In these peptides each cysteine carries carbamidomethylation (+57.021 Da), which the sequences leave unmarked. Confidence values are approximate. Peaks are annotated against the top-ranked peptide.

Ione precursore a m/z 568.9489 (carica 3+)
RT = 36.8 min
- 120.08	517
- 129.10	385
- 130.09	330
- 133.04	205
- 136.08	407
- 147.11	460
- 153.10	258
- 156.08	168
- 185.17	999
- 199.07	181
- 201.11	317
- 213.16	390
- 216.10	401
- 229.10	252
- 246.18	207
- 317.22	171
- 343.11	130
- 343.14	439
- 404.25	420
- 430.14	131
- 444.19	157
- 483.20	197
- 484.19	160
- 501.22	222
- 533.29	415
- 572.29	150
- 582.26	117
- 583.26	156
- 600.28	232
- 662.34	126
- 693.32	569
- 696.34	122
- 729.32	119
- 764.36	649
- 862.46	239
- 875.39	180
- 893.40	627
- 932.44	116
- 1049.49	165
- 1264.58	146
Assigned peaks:
| m/z | ion |
|---|---|
| 147.11 | y_1 +K |
| 246.18 | y_2 +V |
| 317.22 | y_3 +A |
| 404.25 | y_4 +S |
| 533.29 | y_5 +E |
| 693.32 | y_6 +C |
| 764.36 | y_7 +A |
| 893.40 | y_8 +E |
| 1049.49 | y_10 +GV |
| 1264.58 | y_12 +NT |
| 213.16 | b_2 +VL |
| 129.10 | y_1-18 |
| 130.09 | y_1-17 |
| 875.39 | y_8-18 |
| 696.34 | b_7-17 |
| 185.17 | a_2 |
| 201.11 | internal PM-28 |
| 216.10 | internal NT |
| 229.10 | internal PM |
| 343.14 | internal PMN |
| 444.19 | internal PMNT |
| 600.28 | internal PMNTGV |
| 133.04 | C(cam) immonium |
Likeliest peptide: VLPMNTGVEACESAVK (very high)
Modifications: only the fixed ones | Chemical formula: C71H121N19O25S2 | Calculated mass: 1703.8222 Da | Precursor error: +1.5 ppm | Explained intensity: 71% | Bonds covered: 11 of 15 | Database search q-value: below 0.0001 | Precursor neutral mass: 1703.825 Da

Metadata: enzyme=trypsin. Fragmentation type: HCD.